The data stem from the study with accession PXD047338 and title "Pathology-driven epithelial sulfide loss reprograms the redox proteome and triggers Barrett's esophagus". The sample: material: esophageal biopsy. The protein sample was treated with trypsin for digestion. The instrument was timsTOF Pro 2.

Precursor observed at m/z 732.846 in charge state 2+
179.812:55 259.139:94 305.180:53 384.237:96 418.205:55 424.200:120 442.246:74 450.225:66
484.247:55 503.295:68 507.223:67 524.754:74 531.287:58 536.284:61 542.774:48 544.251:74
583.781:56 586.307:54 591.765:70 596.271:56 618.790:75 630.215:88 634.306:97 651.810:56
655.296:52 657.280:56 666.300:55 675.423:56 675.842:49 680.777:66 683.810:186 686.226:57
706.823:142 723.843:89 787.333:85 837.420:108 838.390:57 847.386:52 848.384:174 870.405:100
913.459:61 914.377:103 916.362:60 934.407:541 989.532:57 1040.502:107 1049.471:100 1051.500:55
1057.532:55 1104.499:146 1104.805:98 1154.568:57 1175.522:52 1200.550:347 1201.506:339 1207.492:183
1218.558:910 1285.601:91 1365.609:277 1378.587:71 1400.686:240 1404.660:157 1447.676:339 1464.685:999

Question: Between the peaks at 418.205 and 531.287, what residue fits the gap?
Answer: Gap: 113.082 | Match: leucine or isoleucine (L/I) | Residue mass: 113.084

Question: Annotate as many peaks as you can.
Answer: 305.18 [y(3)], 418.21 [b(4)], 442.25 [y(4)], 503.30 [a(5)], 531.29 [b(5)], 544.25 [y(11)-NH3++], 723.84 [prec-H2O++], 847.39 [y(8)], 870.41 [y(9)-CH4SO], 934.41 [y(9)], 1040.50 [y(11)-CH4SO], 1104.50 [y(11)], 1200.55 [y(12)-H2O], 1201.51 [y(12)-NH3], 1218.56 [y(12)], 1365.61 [y(13)], 1464.69 [prec]

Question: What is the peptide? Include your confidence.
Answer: VFNGLSNM[Oxidation]GSHTGK
Confidence: 0.99

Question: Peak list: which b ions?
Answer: b4 and b5.